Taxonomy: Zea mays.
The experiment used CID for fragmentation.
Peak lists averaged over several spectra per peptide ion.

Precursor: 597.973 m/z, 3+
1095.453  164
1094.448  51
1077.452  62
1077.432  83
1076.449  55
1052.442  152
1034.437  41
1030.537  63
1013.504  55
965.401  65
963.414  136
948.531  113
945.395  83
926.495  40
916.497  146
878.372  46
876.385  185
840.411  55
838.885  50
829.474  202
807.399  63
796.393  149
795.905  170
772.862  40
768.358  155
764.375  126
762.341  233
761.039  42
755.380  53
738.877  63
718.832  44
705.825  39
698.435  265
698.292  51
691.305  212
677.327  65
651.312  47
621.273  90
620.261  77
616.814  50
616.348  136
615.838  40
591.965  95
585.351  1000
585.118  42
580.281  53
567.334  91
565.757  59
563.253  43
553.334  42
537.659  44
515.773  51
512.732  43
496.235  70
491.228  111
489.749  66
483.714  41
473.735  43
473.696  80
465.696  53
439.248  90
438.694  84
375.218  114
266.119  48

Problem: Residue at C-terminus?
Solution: Lysine, written K.

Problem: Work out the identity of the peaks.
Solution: 375.218 y3 | 585.351 y5 | 698.435 y6 | 829.474 y7 | 916.497 y8 | 1030.537 y9 | 515.773 y9++ | 266.119 b3 | 491.228 b5 | 620.261 b6 | 691.305 b7 | 762.341 b8 | 876.385 b9 | 438.694 b9++ | 963.414 b10 | 1094.448 b11 | 567.334 y5-H2O | 1013.504 y9-NH3 | 755.380 y14-NH3++ | 945.395 b10-H2O | 473.696 b10-NH3++ | 1076.449 b11-H2O | 1077.432 b11-NH3 | 591.965 precursor-H2O+++ | 439.248 PLLD internal | 1077.452 b11-H2O M+1

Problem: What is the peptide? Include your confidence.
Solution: AGHPQEAANSMLPLLDK
Confidence in the match: confident

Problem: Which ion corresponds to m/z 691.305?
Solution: Ion: b7. m/z: 691.305. Corresponds to the first 7 residues (AGHPQEA), charge 1+.